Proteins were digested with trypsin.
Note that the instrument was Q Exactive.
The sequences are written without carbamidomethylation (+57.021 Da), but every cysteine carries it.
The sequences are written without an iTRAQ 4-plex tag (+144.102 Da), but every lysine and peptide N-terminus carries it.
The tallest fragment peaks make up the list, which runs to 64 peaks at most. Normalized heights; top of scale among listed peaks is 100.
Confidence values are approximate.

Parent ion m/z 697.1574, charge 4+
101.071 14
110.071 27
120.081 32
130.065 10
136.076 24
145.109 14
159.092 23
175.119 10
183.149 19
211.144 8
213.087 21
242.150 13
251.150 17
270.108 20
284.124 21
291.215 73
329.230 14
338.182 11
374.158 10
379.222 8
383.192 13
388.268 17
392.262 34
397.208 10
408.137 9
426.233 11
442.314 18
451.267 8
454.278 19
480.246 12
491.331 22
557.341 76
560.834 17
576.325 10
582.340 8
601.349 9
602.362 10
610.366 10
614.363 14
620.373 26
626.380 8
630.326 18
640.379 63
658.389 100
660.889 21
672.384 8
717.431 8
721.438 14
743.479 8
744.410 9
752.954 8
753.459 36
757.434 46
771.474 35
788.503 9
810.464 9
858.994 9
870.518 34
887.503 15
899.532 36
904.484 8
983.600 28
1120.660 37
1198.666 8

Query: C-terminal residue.
K, lysine.

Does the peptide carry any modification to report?
Modifications to report: none.

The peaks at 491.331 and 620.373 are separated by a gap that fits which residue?
Measured gap 129.042 versus residue mass 129.043: a match to glutamate (E).

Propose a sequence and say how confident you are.
- ALLDTLQLGPDALTVHLIHEVTK, very high, 99%

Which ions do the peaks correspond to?
101.071 → imm(Q)
110.071 → imm(H)
145.109 → tag ion
213.087 → internal PD
242.150 → internal LQ
251.150 → internal HL
270.108 → internal GPD
284.124 → internal PDA
291.215 → y1
329.230 → b2
338.182 → internal TVH
379.222 → y5++
383.192 → internal LGPD
392.262 → y2
397.208 → internal PDAL
442.314 → b3
451.267 → internal LTVH
491.331 → y3
557.341 → b4
560.834 → y8++
602.362 → y4-H2O
610.366 → y9++
620.373 → y4
640.379 → b5-H2O
658.389 → b5
660.889 → y10++
672.384 → y17+++
717.431 → y11++
743.479 → a6
752.954 → y12++
753.459 → b6-H2O
757.434 → y5
771.474 → b6
810.464 → y13++
858.994 → y14++
870.518 → y6
887.503 → y15++
899.532 → b7
983.600 → y7
1120.660 → y8